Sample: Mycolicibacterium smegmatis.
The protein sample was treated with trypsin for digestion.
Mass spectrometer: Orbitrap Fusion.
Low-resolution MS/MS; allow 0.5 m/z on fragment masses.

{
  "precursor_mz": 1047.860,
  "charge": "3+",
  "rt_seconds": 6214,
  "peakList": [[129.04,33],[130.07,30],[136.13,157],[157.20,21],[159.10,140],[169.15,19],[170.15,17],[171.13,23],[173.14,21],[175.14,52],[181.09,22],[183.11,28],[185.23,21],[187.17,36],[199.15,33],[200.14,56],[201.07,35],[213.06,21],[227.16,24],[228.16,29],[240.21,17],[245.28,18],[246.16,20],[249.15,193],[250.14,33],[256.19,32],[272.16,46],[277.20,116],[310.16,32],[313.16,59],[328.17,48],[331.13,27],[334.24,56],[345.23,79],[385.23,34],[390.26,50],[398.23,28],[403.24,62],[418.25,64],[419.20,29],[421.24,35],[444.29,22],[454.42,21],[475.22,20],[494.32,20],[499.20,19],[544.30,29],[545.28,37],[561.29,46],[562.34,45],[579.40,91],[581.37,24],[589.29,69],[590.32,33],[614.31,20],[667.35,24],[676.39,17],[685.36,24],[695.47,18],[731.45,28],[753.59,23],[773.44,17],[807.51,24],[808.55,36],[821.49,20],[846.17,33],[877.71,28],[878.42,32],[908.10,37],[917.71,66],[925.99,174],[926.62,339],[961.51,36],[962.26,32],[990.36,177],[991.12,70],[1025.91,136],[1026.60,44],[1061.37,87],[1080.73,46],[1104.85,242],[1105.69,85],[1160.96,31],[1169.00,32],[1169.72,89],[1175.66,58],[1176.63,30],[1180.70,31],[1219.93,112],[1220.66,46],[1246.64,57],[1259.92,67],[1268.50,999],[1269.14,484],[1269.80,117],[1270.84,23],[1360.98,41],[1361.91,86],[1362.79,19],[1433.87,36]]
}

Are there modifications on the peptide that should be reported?
None.

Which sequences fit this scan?
1. YLGSWPTESAAGAPPPRLDEATTWLEGLR [0.99]

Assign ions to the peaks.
{"136.13": "imm(Y)", "159.10": "imm(W)", "175.14": "y_1", "249.15": "a_2", "277.20": "b_2", "328.17": "y_3-NH3", "334.24": "b_3", "345.23": "y_3", "421.24": "b_4", "589.29": "b_5-H2O", "590.32": "b_5-H2O isotope", "773.44": "y_6", "877.71": "y_15++", "925.99": "y_16++", "961.51": "y_17++", "990.36": "y_18++", "1025.91": "y_19++", "1061.37": "y_20++", "1104.85": "y_21++", "1175.66": "y_10", "1176.63": "y_10 isotope", "1219.93": "y_23++", "1220.66": "b_12", "1268.50": "y_24++", "1269.14": "b_24-H2O++"}

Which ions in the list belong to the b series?
b2, b3, b4 and b12.

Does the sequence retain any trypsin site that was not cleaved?
Missed cleavage count: 1; located after R17.